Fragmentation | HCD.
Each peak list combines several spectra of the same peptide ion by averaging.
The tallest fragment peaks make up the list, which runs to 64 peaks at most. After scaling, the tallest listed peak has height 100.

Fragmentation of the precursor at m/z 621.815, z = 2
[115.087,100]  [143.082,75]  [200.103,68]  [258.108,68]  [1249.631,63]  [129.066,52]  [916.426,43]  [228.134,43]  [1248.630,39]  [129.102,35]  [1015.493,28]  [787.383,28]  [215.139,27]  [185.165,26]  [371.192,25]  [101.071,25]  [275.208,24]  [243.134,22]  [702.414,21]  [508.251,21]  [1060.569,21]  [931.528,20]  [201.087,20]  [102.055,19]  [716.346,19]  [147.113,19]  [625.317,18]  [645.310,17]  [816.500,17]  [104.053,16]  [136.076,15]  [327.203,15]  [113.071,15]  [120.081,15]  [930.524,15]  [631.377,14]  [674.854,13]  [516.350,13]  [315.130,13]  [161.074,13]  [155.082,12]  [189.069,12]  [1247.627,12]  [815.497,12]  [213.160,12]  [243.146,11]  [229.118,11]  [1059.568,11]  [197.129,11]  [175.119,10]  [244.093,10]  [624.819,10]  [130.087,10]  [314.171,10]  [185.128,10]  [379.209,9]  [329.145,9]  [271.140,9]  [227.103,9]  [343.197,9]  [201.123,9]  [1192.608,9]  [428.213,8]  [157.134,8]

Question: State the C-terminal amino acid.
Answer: R, that is, arginine.

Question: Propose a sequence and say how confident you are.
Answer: {"[Carbamyl]-AIVEAAHEFGR": "99%"}

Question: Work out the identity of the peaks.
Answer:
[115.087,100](unknown)  [143.082,75](unknown)  [200.103,68](unknown)  [258.108,68](unknown)  [1249.631,63](unknown)  [129.066,52](unknown)  [916.426,43](y8)  [228.134,43](b2)  [1248.630,39](unknown)  [129.102,35](unknown)  [1015.493,28](y9)  [787.383,28](y7)  [215.139,27](unknown)  [185.165,26](unknown)  [371.192,25](unknown)  [101.071,25](unknown)  [275.208,24](unknown)  [243.134,22](unknown)  [702.414,21](unknown)  [508.251,21](y4)  [1060.569,21](unknown)  [931.528,20](unknown)  [201.087,20](unknown)  [102.055,19](immonium E)  [716.346,19](y6)  [147.113,19](unknown)  [625.317,18](unknown)  [645.310,17](y5)  [816.500,17](unknown)  [104.053,16](unknown)  [136.076,15](unknown)  [327.203,15](b3)  [113.071,15](unknown)  [120.081,15](immonium F)  [930.524,15](unknown)  [631.377,14](unknown)  [674.854,13](unknown)  [516.350,13](unknown)  [315.130,13](unknown)  [161.074,13](unknown)  [155.082,12](unknown)  [189.069,12](unknown)  [1247.627,12](unknown)  [815.497,12](unknown)  [213.160,12](unknown)  [243.146,11](unknown)  [229.118,11](unknown)  [1059.568,11](unknown)  [197.129,11](unknown)  [175.119,10](y1)  [244.093,10](unknown)  [624.819,10](unknown)  [130.087,10](unknown)  [314.171,10](unknown)  [185.128,10](unknown)  [379.209,9](y3)  [329.145,9](unknown)  [271.140,9](unknown)  [227.103,9](unknown)  [343.197,9](unknown)  [201.123,9](unknown)  [1192.608,9](unknown)  [428.213,8](unknown)  [157.134,8](unknown)

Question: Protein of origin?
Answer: NAD(P) transhydrogenase subunit alpha (pntA, P07001), residues 141 to 151.